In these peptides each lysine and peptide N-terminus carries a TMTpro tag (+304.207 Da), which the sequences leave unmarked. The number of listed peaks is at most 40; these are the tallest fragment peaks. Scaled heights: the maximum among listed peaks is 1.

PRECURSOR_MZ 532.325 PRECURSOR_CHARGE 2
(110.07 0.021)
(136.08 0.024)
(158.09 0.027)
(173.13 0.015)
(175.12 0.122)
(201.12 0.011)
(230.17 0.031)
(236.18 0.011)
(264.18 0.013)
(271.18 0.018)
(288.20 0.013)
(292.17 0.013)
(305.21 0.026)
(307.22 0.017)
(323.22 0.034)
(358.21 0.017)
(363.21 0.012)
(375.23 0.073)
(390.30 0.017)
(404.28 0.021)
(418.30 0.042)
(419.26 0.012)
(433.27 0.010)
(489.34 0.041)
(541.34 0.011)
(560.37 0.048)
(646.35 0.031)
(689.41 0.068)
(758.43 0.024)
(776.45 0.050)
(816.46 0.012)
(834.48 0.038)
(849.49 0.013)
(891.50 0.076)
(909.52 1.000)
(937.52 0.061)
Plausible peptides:
1. LAAESLR: leaning, 80%
2. LAAESIR: doubtful, 20%
Mass alone cannot separate the I and L versions.
Neutral mass: 1062.635 Da
Peak identities, taking the likeliest candidate: 158.09 -> y1-NH3; 175.12 -> y1; 271.18 -> y2-NH3; 288.20 -> y2; 305.21 -> intact tag; 358.21 -> y3-NH3; 375.23 -> y3; 390.30 -> a1; 418.30 -> b1; 489.34 -> b2; 560.37 -> b3; 646.35 -> y6; 689.41 -> b4; 758.43 -> b5-H2O; 776.45 -> b5

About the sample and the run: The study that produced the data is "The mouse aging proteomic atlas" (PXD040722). The sample derives from Mus musculus. The sample: strain: C57BL/6J; genotype: wild type; mixed in run: ages 6, 15, 24 and 30 months. The peptides come from proteins digested with trypsin. Acquisition was done on Orbitrap Fusion Lumos.